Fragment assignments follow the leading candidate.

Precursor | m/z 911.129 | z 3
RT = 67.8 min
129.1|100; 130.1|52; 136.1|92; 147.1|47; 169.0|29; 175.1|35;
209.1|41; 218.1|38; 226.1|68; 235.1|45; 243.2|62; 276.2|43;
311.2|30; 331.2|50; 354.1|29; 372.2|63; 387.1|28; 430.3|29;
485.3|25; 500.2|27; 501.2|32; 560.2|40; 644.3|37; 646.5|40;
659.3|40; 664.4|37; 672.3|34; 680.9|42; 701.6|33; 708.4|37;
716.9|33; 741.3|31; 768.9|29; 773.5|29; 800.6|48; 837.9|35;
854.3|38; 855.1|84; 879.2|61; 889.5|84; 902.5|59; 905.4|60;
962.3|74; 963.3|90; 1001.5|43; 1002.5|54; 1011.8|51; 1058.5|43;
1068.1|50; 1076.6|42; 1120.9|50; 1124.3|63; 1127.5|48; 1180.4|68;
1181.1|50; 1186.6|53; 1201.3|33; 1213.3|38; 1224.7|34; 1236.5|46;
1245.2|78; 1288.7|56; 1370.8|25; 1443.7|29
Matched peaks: 147.1: y1 +K | 218.1: y2 +A | 331.2: y3 +L | 430.3: y4 +V | 501.2: y5 +A | 800.6: y8 +AVE | 1186.6: y11 +EEQ | 1370.8: y13 +AL | 1058.5: y19++ | 1124.3: y20++ +M | 1181.1: y21++ +L | 1245.2: y22++ +E | 243.2: b2 +NK | 372.2: b3 +E | 485.3: b4 +L | 716.9: b12++ | 773.5: b13++ +L | 837.9: b14++ +E | 902.5: b15++ +E | 701.6: b18+++ +QAV | 1201.3: b21++ +EAV | 129.1: y1-H2O | 354.1: b3-H2O | 905.4: precursor-H2O+++
Best candidate: NKELMDNM[+15.9949]RNVALEEQAVEAVLAK - 0.90; alternatively NKELM[+15.9949]DNMRNVALEEQAVEAVLAK - 0.10
Too few site-determining ions to place the modification firmly.
Elemental formula: C114H195N33O40S2 | Intensity explained: 37% | Measured neutral mass: 2730.365 Da

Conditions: Enzyme: trypsin. Precursors were fragmented using HCD; instrument: Orbitrap Fusion. Fragment masses are of low resolution, good to about 0.5 m/z.